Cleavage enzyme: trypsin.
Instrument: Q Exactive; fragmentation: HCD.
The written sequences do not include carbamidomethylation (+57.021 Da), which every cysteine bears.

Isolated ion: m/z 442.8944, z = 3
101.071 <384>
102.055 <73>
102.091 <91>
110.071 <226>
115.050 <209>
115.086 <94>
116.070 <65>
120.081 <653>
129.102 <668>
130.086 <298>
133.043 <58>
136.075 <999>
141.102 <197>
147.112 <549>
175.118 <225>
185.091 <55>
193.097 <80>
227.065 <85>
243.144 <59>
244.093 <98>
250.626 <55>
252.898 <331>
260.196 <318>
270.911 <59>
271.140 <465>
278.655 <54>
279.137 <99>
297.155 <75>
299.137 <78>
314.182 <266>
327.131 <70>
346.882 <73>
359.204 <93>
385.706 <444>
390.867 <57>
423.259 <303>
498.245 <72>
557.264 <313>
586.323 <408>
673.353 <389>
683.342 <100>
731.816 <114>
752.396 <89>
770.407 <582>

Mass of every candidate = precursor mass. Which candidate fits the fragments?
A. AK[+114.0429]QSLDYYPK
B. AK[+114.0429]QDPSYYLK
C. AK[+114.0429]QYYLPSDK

The peptide is AK[+114.0429]QDPSYYLK (B).

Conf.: 99%
Ions assigned:
- immonium Y, 136.08
- y1-18, 129.10
- y6, 770.41
- y1, 147.11
- y6(2+), 385.71
- y4, 586.32
- y5, 673.35
- immonium Q, 101.07
- y2, 260.20
- b4, 557.26
- y3, 423.26
- y1-17, 130.09
- b2, 314.18
- b4(2+), 279.14
- int(QD), 244.09
- y6-18, 752.40
- int(YY-28), 299.14
- b2-17, 297.16
- y8-18(2+), 498.25
- int(YY), 327.13
- int(PS), 185.09